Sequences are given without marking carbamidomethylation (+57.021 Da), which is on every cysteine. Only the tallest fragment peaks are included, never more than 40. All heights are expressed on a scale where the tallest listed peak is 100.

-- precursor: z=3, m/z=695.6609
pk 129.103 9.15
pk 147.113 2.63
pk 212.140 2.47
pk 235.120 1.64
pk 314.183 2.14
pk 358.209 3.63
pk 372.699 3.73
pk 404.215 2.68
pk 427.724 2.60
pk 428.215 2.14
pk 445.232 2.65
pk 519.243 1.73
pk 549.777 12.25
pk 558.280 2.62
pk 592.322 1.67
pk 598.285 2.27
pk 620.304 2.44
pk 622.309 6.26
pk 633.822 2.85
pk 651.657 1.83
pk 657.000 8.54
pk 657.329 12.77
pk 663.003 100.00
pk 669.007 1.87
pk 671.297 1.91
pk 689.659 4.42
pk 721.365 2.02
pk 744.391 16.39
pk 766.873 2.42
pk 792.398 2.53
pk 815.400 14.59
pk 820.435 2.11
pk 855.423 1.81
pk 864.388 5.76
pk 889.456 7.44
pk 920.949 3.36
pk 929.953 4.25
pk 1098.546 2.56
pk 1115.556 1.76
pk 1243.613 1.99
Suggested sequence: KTQPHEVS(+79.97)PEQPKDQEK
How sure: 0.99
Modifications: phosphorylation on S8; Precursor error: +1.6 ppm; Intensity explained: 89%; Cleavages seen: 9 of 16; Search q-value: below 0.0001; Protein: Protein piccolo (PCLO, Q9Y6V0); Protein positions: 1435-1451; Organism: Homo sapiens; Residues whose order the peaks leave open: K1-Q3, P4-H5, P9-Q11, P12-K13, Q15-E16
Fragment annotation: [(129.10, "y1-H2O"), (147.11, "y1"), (212.14, "b2-H2O"), (235.12, "int(PH)"), (358.21, "b3"), (372.70, "y6^2+"), (404.22, "y3"), (427.72, "y7-H2O^2+"), (428.22, "y7-NH3^2+"), (445.23, "b8-H3PO4^2+"), (519.24, "y4"), (549.78, "y9^2+"), (558.28, "b10-H3PO4^2+"), (592.32, "b5"), (598.29, "int(PKDQE)"), (622.31, "b11-H3PO4^2+"), (633.82, "y11-H3PO4^2+"), (663.00, "parent-H3PO4^3+"), (671.30, "b11^2+"), (689.66, "parent-H2O^3+"), (721.37, "b6"), (744.39, "y6"), (766.87, "y13-H3PO4^2+"), (792.40, "b14-H3PO4^2+"), (815.40, "y14-H3PO4^2+"), (820.44, "b7"), (855.42, "y7-NH3"), (864.39, "y14^2+"), (889.46, "b8-H3PO4"), (920.95, "b16-H3PO4^2+"), (929.95, "y16-H3PO4^2+"), (1098.55, "y9"), (1115.56, "b10-H3PO4"), (1243.61, "b11-H3PO4")]

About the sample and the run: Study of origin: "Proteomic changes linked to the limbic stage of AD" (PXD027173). Taxonomy: Homo sapiens. Sample conditions: material: brain tissue, perirhinal cortex; clinical group: Alzheimer's disease (Braak stage III-IV); extract: Fe(III)-IMAC phosphopeptide enrichment. Protease used: trypsin. Instrument: Q Exactive HF; fragmentation: HCD.